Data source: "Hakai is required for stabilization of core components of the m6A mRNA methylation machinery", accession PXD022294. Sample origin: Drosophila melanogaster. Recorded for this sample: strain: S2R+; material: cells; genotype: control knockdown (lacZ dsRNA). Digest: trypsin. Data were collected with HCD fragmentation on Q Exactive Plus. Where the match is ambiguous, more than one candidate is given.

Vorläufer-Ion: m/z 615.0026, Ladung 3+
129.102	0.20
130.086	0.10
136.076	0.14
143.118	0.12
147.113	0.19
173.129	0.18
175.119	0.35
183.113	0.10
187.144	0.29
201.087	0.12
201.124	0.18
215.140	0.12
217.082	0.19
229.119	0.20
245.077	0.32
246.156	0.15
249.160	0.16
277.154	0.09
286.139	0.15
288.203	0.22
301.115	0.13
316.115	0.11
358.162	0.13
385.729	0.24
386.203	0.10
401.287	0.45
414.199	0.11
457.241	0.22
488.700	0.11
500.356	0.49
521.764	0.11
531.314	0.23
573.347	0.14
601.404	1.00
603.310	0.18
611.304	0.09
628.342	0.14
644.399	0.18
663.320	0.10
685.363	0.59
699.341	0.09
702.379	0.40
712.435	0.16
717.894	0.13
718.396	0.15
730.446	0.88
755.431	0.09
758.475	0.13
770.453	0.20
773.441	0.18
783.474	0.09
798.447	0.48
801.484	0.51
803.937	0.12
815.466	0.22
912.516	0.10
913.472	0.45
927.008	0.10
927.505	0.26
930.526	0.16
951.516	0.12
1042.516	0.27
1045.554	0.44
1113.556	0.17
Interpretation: TLREQGIDEAETVLLR
Estimated confidence: 0.99
Calculated mass: 1841.9847 Da | Cleavages seen: 12 of 15 | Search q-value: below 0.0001 | Protein's organism: Drosophila melanogaster | Measured neutral mass: 1841.986 Da
Peak annotations:
129.102	0.20 "?"
130.086	0.10 "?"
136.076	0.14 "?"
143.118	0.12 "?"
147.113	0.19 "?"
173.129	0.18 "int(TV-CO)"
175.119	0.35 "y1"
183.113	0.10 "int(TV-H2O)"
187.144	0.29 "a2"
201.087	0.12 "int(EA)"
201.124	0.18 "int(TV)"
215.140	0.12 "b2"
217.082	0.19 "int(DE-CO)"
229.119	0.20 "int(ID)"
245.077	0.32 "int(DE)"
246.156	0.15 "?"
249.160	0.16 "?"
277.154	0.09 "?"
286.139	0.15 "int(GID)"
288.203	0.22 "y2"
301.115	0.13 "?"
316.115	0.11 "int(DEA)"
358.162	0.13 "int(IDE)"
385.729	0.24 "?"
386.203	0.10 "?"
401.287	0.45 "y3"
414.199	0.11 "int(QGID)"
457.241	0.22 "b8^2"
488.700	0.11 "?"
500.356	0.49 "y4"
521.764	0.11 "b9^2"
531.314	0.23 "?"
573.347	0.14 "?"
601.404	1.00 "y5"
603.310	0.18 "?"
611.304	0.09 "?"
628.342	0.14 "b5"
644.399	0.18 "?"
663.320	0.10 "b12-H2O^2"
685.363	0.59 "b6"
699.341	0.09 "?"
702.379	0.40 "?"
712.435	0.16 "y6-H2O"
717.894	0.13 "?"
718.396	0.15 "?"
730.446	0.88 "y6"
755.431	0.09 "?"
758.475	0.13 "?"
770.453	0.20 "a7"
773.441	0.18 "?"
783.474	0.09 "y7-H2O"
798.447	0.48 "b7"
801.484	0.51 "y7"
803.937	0.12 "?"
815.466	0.22 "?"
912.516	0.10 "y8-H2O"
913.472	0.45 "b8"
927.008	0.10 "?"
927.505	0.26 "?"
930.526	0.16 "y8"
951.516	0.12 "?"
1042.516	0.27 "b9"
1045.554	0.44 "y9"
1113.556	0.17 "b10"